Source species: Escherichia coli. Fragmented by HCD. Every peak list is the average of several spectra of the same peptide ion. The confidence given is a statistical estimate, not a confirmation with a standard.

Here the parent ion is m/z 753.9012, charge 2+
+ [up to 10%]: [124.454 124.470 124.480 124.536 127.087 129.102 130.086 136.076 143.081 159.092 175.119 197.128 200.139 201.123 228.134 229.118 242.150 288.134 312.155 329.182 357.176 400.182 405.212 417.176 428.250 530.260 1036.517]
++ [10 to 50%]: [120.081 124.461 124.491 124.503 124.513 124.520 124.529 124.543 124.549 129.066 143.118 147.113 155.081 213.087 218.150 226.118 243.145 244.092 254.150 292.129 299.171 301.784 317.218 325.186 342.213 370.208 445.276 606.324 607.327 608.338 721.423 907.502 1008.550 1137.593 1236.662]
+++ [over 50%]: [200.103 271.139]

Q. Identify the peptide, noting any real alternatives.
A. GAAAVETWIYQVAK
Chance of being right: 99%

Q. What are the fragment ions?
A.
ion	m/z
b2+	129.07
y1-H2O+	129.10
y1-NH3+	130.09
Y immonium	136.08
internal AA	143.08
y1+	147.11
W immonium	159.09
b3+	200.10
y2-H2O+	200.14
y2-NH3+	201.12
y2+	218.15
internal QV	228.13
internal VE	229.12
internal AAV	242.15
a4+	243.15
b4+	271.14
internal TW	288.13
internal YQ	292.13
internal QVA	299.17
y3+	317.22
a5+	342.21
b5+	370.21
internal IYQ	405.21
internal ETW	417.18
y4-NH3+	428.25
y4+	445.28
internal ETWI	530.26
y5+	608.34
y6+	721.42
y7+	907.50
y8+	1008.55
y9+	1137.59
y10+	1236.66

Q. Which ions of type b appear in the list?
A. b2, b3, b4 and b5.

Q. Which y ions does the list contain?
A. y1, y2, y3, y4, y5, y6, y7, y8, y9 and y10.

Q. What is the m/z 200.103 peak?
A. What appears at m/z 200.103 is b3+, namely the first 3 residues (GAA), charge 1+.